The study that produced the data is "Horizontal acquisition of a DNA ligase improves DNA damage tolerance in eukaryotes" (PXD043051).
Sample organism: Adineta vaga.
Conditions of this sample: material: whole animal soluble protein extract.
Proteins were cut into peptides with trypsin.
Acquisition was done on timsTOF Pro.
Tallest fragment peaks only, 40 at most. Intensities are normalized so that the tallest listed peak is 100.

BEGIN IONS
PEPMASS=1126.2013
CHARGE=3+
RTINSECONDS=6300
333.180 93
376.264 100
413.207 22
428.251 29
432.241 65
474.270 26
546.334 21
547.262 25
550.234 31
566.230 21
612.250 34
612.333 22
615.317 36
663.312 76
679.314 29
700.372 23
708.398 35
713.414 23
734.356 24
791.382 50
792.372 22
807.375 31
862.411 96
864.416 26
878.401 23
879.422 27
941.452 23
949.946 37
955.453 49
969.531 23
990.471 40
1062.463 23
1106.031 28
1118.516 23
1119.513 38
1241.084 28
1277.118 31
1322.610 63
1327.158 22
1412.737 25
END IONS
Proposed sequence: AFMEALQAGADISM[+15.9949]IGQFGVGFYSC[+57.0215]YLVADK at M+1 (fairly confident, 85%)
Calculated mass: 3374.5662 Da; Intensity explained: 45%; Bond coverage: 11 of 30
Matched peaks:
* 333.180 = y3
* 432.241 = y4
* 550.234 = b5
* 663.312 = b6
* 708.398 = y6
* 791.382 = b7
* 862.411 = b8
* 955.453 = y8
* 990.471 = b10
* 1118.516 = y9
* 1119.513 = y9 M+1
* 1322.610 = y11